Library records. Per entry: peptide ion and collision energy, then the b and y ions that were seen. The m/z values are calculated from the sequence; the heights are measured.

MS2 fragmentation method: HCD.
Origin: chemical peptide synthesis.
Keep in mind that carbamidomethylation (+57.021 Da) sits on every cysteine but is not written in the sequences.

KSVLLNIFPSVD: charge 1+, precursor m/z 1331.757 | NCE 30
315.203	110	b3+
417.198	460	y4+
428.287	180	b4+
541.371	270	b5+
564.266	330	y5+
655.414	200	b6+
768.498	759	b7+
915.566	999	b8+

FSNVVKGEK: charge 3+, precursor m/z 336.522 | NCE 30
147.113	611	y1+
330.208	71	y6++
333.177	846	y3+
349.151	71	b3+
387.229	118	y7++
430.745	306	y8++
461.272	658	y4+
560.340	999	y5+
659.409	576	y6+
773.452	59	y7+

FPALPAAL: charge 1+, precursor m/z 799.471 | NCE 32
203.139	110	y2+
245.128	290	b2+
274.176	60	y3+
316.166	979	b3+
371.229	999	y4+
429.250	350	b4+
484.313	120	y5+
597.340	50	b6+
652.403	130	y7+
668.377	150	b7+

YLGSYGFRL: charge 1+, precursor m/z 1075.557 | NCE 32
277.155	410	b2+
288.203	220	y2+
334.176	240	b3+
421.208	340	b4+
492.293	200	y4+
799.410	250	y7+
944.462	999	b8+

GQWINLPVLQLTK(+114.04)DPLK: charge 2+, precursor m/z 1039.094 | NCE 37
147.113	130	y1+
186.087	979	b2+
260.197	80	y2+
357.250	599	y3+
372.167	849	b3+
472.277	180	y4+
485.251	120	b4+
599.294	130	b5+
712.378	150	b6+
714.414	310	y5+
815.462	340	y6+
928.546	200	y7+
1010.583	200	y16++
1056.605	100	y8+
1169.689	210	y9+
1365.810	999	y11+
1478.894	90	y12+
1592.937	150	y13+

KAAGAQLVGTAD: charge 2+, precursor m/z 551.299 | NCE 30
134.045	260	y1+
200.139	40	b2+
205.082	999	y2+
264.150	40	b6++
271.176	50	b3+
306.130	120	y3+
320.692	220	b7++
328.198	20	b4+
363.151	200	y4+
370.227	310	b8++
398.737	100	b9++
399.235	160	b5+
449.261	130	b10++
462.219	120	y5+
484.780	30	b11++
527.294	240	b6+
575.304	40	y6+
640.378	739	b7+
739.446	929	b8+
796.468	360	b9+
897.515	470	b10+
968.552	40	b11+

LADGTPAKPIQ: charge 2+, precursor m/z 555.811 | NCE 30
147.076	799	y1+
185.128	320	b2+
260.160	40	y2+
300.155	130	b3+
327.203	90	y6++
357.177	20	b4+
357.213	310	y3+
458.225	110	b5+
485.308	80	y4+
653.398	999	y6+
754.446	60	y7+
811.467	130	y8+
926.494	350	y9+
964.546	60	b10+
997.531	100	y10+

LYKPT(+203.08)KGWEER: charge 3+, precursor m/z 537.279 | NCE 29
175.119	430	y1+
277.155	490	b2+
304.162	909	y2+
405.250	220	b3+
433.204	140	y3+
603.293	130	y8++
667.341	160	y9++
676.305	999	y5+
748.873	130	y10++
804.400	180	y6+

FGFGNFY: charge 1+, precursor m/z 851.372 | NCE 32
182.081	174	y1+
205.097	803	b2+
329.150	782	y2+
352.166	282	b3+
409.187	282	b4+
523.230	999	b5+
647.282	87	y5+
670.298	391	b6+